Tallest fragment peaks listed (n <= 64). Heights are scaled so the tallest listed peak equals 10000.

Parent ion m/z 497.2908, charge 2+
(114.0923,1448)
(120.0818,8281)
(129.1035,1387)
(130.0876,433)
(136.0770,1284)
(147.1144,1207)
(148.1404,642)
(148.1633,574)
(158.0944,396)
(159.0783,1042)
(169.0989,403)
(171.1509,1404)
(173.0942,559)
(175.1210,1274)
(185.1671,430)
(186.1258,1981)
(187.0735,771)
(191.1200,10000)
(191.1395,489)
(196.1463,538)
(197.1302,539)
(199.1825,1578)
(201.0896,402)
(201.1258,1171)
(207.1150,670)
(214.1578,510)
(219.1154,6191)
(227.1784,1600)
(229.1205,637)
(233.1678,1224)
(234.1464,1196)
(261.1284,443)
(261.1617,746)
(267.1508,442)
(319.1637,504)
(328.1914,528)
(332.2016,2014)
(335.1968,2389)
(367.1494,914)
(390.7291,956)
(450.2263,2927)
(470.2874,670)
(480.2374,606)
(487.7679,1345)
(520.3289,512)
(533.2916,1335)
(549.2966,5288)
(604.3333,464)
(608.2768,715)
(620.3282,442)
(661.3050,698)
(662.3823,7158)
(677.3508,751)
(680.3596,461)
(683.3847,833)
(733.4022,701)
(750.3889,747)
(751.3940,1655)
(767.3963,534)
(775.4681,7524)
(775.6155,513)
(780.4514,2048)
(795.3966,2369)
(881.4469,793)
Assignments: 120.08 immonium F | 129.10 y1-H2O | 130.09 y1-NH3 | 147.11 y1 | 191.12 a2 | 199.18 internal LL-CO | 219.12 b2 | 227.18 internal LL | 233.17 internal FL-CO | 234.15 y2 | 261.16 internal FL | 328.19 internal LVD | 332.20 b3 | 335.20 y3 | 450.23 y4 | 549.30 y5 | 662.38 y6 | 775.47 y7
Likeliest peptide: AFLLVDTSK
Probability: 0.99
Runners-up: none
Mods: none
Formula: C46H76N10O14
Error: +12.9 ppm
Bond coverage: 7 of 8
Observed mass: 992.567 Da

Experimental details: The digestion used trypsin. For these measurements the instrument was Orbitrap Fusion and fragmentation was done by HCD.